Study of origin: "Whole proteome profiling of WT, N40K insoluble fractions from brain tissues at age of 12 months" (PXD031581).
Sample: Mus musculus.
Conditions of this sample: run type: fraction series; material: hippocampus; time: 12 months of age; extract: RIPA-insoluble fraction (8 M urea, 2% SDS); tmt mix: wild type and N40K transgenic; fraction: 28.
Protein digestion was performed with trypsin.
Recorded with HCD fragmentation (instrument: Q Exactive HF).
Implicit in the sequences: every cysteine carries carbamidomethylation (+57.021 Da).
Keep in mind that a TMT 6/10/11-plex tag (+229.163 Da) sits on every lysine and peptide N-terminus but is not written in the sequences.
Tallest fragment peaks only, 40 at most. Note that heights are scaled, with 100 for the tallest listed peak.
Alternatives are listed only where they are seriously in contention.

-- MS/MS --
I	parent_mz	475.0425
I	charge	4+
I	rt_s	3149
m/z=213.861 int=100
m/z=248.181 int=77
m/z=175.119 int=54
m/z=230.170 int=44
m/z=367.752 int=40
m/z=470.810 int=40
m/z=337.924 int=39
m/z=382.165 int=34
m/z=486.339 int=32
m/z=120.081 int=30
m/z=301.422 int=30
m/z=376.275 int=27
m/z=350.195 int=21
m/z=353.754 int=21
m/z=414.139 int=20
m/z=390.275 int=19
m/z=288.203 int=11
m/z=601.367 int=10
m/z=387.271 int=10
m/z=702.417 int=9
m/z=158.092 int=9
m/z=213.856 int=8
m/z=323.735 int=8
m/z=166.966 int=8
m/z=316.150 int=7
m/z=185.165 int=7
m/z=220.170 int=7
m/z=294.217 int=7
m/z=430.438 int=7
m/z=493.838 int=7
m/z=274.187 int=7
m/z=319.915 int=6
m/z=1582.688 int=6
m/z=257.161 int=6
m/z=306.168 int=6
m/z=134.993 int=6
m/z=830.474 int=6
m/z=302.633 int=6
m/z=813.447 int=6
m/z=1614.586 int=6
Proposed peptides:
1. KFPHVQTDVLVR | very high
Formula: C82[13C]8H147N21[15N]2O21 | Precursor error: +3.1 ppm | Intensity explained: 34% | Backbone bonds with an ion: 9 of 11 | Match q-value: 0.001 | Residues whose order the peaks leave open: P3-V5
Annotated peaks: imm. F (120.081); y1-17 (158.092); y1 (175.119); cleaved tag (230.170); y2-17 (257.161); y2 (274.187); b1(2+) (294.217); TDV internal (316.150); b2(2+) (367.752); y3 (387.271); y4 (486.339); y5 (601.367); y6 (702.417); y7-17 (813.447); y7 (830.474)